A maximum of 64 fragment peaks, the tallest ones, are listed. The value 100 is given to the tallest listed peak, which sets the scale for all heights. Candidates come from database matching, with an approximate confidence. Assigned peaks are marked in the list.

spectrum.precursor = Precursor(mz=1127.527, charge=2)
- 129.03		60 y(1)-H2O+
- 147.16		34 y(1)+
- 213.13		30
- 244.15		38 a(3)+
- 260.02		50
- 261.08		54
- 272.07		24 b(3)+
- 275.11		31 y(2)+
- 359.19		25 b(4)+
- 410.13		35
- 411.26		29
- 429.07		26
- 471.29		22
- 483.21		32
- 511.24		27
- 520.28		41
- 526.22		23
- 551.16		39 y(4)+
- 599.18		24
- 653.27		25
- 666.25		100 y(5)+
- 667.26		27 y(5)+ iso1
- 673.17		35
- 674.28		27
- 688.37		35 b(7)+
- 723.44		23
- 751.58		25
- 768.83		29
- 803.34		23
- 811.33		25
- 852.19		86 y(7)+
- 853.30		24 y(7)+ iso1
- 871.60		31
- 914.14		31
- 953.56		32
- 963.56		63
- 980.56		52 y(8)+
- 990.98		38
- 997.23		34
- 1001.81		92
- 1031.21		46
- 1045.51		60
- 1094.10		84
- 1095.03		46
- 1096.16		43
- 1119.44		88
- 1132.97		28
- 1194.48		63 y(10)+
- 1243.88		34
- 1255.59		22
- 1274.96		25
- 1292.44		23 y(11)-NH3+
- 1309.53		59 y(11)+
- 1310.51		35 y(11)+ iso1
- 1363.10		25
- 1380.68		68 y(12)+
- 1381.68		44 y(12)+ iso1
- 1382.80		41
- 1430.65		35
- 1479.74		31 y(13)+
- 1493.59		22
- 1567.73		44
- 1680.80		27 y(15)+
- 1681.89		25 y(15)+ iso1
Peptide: ASLSSQNSVADDVQSVDFEQK [99%]
Calculated mass: 2253.0397 Da
Backbone bonds with an ion: 14 of 20
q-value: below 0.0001
Measured neutral mass: 2253.039 Da

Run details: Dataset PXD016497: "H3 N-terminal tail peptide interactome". Sample species: Xenopus laevis. Experimental condition: material: egg extract; extract: biotinylated H3.3 N-terminal tail peptide pull-down, streptavidin beads. Enzyme used for proteolysis: trypsin. Fragmentation was carried out by HCD, with Orbitrap Fusion as the instrument. Fragments were measured at unit resolution, so match them within 0.5 m/z.